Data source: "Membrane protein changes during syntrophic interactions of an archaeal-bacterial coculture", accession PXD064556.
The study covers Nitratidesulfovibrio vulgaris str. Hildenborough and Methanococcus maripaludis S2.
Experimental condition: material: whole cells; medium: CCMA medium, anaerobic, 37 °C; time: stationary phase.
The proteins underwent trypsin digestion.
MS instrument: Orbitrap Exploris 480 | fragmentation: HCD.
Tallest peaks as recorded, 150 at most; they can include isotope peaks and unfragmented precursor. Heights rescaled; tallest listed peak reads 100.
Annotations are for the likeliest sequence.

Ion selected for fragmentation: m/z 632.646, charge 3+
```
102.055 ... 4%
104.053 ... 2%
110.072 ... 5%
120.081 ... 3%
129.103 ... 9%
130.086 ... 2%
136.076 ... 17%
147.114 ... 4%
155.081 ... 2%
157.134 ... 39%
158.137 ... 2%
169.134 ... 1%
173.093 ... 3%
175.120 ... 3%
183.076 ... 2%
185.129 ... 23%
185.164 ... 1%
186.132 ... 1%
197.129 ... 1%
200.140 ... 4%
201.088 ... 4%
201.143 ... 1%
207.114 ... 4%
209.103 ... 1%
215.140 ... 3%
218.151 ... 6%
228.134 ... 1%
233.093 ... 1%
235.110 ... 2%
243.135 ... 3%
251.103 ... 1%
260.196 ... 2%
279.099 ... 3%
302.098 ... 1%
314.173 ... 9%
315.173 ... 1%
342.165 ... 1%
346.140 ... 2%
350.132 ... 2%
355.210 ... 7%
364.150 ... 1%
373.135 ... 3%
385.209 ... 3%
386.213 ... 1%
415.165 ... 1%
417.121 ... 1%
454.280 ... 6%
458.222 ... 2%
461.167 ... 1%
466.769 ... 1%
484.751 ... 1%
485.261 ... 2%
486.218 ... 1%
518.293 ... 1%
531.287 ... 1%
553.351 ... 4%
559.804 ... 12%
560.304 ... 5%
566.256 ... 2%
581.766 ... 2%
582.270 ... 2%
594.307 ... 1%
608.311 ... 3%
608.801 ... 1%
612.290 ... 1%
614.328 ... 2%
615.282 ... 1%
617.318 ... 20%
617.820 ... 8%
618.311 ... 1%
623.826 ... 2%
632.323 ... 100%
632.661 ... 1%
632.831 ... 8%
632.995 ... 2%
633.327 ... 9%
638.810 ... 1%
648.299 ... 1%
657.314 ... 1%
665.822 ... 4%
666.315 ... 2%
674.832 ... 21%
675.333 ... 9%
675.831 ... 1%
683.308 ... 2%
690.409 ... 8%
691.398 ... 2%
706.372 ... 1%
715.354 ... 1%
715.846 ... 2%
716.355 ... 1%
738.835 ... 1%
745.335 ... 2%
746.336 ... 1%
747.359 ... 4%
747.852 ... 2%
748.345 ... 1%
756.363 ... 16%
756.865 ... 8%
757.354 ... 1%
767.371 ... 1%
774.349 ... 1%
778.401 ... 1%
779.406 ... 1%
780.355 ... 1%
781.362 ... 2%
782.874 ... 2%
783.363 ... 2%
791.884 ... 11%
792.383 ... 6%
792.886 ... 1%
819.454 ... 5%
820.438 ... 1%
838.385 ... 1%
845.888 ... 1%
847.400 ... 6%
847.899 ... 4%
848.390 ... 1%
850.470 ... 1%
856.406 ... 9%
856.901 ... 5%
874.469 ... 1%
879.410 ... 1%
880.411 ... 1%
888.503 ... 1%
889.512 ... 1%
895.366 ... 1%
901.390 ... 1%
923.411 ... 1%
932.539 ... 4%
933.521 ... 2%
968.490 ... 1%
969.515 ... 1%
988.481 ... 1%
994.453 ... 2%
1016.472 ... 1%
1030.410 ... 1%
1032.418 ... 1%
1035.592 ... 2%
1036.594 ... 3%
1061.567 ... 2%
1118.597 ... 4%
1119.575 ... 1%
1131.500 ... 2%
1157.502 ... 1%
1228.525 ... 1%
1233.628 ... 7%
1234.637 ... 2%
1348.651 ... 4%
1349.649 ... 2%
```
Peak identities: y1 at 147.11 | y2 at 218.15 | y3 at 355.21 | y4 at 454.28 | y5 at 553.35 | y6 at 690.41 | y7 at 819.45 | y8 at 932.54 | y8(2+) at 466.77 | y10 at 1118.60 | y10(2+) at 559.80 | y11 at 1233.63 | y11(2+) at 617.32 | y12 at 1348.65 | y12(2+) at 674.83 | y13(2+) at 756.36 | y14(2+) at 791.88 | y15(2+) at 856.41 | b2 at 185.13 | b3 at 314.17 | b4 at 385.21 | y1-18 at 129.10 | y1-17 at 130.09 | y2-18 at 200.14 | y11-18(2+) at 608.31 | y11-17(2+) at 608.80 | y12-18(2+) at 665.82 | y12-17(2+) at 666.32 | y13-18(2+) at 747.36 | y14-18(2+) at 782.87 | y14-17(2+) at 783.36 | y15-18(2+) at 847.40 | a2 at 157.13 | int(EA-28) at 173.09 | int(EA-18) at 183.08 | int(EA) at 201.09 | int(AY-28) at 207.11 | int(HA) at 209.10 | int(LE-28) at 215.14 | int(AY) at 235.11 | int(LE) at 243.14 | int(YD-28) at 251.10 | int(YD) at 279.10 | int(N[Deamidated]GE) at 302.10 | int(EAY-18) at 346.14 | int(EAY) at 364.15 | Imm-E at 102.06 | Imm-H at 110.07 | Imm-Y at 136.08 | a2 M+1 at 158.14 | b2 M+1 at 186.13 | y2-18 M+1 at 201.14 | b3 M+1 at 315.17 | b4 M+1 at 386.21 | y10(2+) M+1 at 560.30 | y11(2+) M+1 at 617.82 | y12(2+) M+1 at 675.33 | y12(2+) M+2 at 675.83 | y13(2+) M+1 at 756.87 | y14(2+) M+1 at 792.38 | y14(2+) M+2 at 792.89 | y15-18(2+) M+1 at 847.90 | y15(2+) M+1 at 856.90 | y11 M+1 at 1234.64 | y12 M+1 at 1349.65
Likeliest peptide: ALEAYDN[Deamidated]GELEHVVHAK
Confidence: 99%
Modified residues: deamidation on N7
Molecular formula: C83H126N22O29
Share of listed intensity explained: 62%
Bond coverage: 14 of 16
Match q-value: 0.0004
Protein match: Phosphoenolpyruvate synthase (DVU_1833, Q72B07)
Residues: 634-650
Species: Nitratidesulfovibrio vulgaris
Stretches of unproven order: A1-L2, G8-E9